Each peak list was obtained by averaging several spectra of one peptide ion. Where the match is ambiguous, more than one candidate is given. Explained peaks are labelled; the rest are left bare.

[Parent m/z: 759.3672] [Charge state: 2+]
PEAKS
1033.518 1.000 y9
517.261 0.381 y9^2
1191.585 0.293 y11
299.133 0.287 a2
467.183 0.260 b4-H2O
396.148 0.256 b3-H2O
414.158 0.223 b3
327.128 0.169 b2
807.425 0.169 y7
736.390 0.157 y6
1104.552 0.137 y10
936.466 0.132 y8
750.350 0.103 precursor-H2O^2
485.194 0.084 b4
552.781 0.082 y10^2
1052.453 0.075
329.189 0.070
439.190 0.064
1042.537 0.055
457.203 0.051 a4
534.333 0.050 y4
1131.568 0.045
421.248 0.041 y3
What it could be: {"YYSAPEASDIVFR": 0.99}
Modifications: none
Theoretical neutral mass: 1516.7198 Da
Intensity explained: 93%
Bonds covered: 8 of 12
Residues whose order the peaks leave open: S8-D9, V11-R13

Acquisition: Taxon: Zea mays. Ions fragmented via CID.